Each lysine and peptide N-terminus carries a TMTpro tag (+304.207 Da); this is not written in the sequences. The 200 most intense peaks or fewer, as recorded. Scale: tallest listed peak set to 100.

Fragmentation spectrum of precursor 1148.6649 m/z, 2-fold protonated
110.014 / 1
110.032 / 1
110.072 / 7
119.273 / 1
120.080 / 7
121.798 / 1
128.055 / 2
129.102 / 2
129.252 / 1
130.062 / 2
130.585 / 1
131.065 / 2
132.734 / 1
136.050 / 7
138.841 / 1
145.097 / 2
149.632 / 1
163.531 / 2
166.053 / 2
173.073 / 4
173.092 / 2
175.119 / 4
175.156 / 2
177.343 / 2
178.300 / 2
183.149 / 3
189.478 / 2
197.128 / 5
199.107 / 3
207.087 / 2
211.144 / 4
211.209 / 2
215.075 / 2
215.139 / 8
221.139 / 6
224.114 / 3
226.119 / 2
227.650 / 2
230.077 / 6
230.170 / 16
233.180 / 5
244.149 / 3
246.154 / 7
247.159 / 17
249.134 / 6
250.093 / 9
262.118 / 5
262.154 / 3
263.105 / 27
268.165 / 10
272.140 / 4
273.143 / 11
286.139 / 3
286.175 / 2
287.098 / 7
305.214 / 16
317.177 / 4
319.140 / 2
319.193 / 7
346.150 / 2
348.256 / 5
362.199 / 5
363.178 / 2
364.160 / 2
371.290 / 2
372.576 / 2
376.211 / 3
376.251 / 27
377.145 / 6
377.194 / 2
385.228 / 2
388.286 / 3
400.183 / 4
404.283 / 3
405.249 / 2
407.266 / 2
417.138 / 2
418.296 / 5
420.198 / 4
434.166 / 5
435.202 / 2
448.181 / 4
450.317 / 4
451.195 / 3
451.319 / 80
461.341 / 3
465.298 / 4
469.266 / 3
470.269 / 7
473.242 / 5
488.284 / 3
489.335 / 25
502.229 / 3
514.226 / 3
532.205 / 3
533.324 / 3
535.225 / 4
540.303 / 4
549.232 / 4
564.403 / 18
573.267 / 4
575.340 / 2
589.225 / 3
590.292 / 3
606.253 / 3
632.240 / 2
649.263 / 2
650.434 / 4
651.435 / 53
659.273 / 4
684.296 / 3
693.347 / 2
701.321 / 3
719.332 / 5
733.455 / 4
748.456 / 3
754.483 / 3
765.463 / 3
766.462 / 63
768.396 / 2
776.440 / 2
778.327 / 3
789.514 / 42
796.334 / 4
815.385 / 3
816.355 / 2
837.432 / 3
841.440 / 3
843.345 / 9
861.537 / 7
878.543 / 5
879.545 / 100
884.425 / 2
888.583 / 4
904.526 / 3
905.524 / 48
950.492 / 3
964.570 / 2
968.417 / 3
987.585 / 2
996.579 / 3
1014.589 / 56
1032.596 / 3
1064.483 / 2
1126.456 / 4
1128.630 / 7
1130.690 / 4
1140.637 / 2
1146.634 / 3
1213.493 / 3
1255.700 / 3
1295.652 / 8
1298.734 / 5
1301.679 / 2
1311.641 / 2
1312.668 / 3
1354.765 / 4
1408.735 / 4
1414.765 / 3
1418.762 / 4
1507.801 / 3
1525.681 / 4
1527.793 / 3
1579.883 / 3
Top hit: ALPFW(kyn)NEEIVPQIK (prob. 85%); alternatively other (prob. 15%)
Modified residues: oxidation to kynurenine on W5; Elemental formula: C96[13C]14H172N20[15N]4O28; Monoisotopic mass: 2295.3124 Da; Mass error: +1.2 ppm; Observed mass: 2295.315 Da
Peak annotations:
mz,ion
120.08,imm. F
305.21,tag ion
348.26,a_1
376.25,b_1
434.17,int(W(kyn)NE)
435.20,int(PFW(kyn))
451.32,y_1
461.34,a_2
489.34,b_2
564.40,y_2
733.46,b_4
789.51,y_4
888.58,y_5
905.52,b_5-H2O
1295.65,b_8
1408.74,b_9
1507.80,b_10

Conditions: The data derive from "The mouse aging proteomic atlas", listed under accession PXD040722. The sample material stems from Mus musculus. Digested with trypsin. Instrument = Orbitrap Fusion Lumos.